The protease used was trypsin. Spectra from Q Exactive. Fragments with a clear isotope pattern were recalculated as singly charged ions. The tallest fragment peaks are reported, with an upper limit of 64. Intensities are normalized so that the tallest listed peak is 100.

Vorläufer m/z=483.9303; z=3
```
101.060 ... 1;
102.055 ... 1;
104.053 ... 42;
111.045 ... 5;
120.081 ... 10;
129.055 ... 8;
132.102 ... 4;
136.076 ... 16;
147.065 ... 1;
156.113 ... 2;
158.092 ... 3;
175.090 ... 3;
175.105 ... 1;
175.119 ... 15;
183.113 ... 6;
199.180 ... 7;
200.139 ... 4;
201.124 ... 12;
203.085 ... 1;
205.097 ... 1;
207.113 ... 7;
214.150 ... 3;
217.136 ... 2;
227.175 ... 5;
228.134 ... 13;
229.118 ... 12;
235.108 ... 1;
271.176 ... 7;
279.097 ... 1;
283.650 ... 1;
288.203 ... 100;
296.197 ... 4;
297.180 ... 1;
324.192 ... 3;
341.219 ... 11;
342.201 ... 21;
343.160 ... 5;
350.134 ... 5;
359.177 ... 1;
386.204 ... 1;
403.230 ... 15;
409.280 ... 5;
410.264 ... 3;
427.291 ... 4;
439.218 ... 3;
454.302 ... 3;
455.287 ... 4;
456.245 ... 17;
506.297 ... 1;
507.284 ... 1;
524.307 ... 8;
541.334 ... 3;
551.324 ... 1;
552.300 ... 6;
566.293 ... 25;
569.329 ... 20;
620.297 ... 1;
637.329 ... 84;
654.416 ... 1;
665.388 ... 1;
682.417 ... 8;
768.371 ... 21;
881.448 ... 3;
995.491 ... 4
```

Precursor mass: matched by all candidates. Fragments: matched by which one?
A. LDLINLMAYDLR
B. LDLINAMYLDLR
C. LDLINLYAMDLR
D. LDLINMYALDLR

A, LDLINLMAYDLR. b and y ions matched to peaks: 14 for A, 9 for B, 11 for C and 9 for D.

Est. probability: 0.99
Annotation:
175.12 y1+ +R
288.20 y2+ +L
403.23 y3+ +D
566.29 y4+ +Y
283.65 y4++
637.33 y5+ +A
768.37 y6+ +M
881.45 y7+ +L
995.49 y8+ +N
229.12 b2+ +LD
342.20 b3+ +L
455.29 b4+ +I
569.33 b5+ +N
682.42 b6+ +L
158.09 y1-NH3+
271.18 y2-NH3+
386.20 y3-NH3+
620.30 y5-NH3+
324.19 b3-H2O+
551.32 b5-H2O+
552.30 b5-NH3+
665.39 b6-NH3+
201.12 a2+
427.29 a4+
541.33 a5+
654.42 a6+
175.09 int(MA-CO)
199.18 int(LI-CO)
200.14 int(IN-CO)
203.09 int(MA)
207.11 int(AY-CO)
227.18 int(LI)
228.13 int(IN)
235.11 int(AY)
279.10 int(YD)
341.22 int(LIN)
350.13 int(AYD)
359.18 int(NLM)
454.30 int(LINL)
456.25 int(DLIN)
104.05 Imm-M
136.08 Imm-Y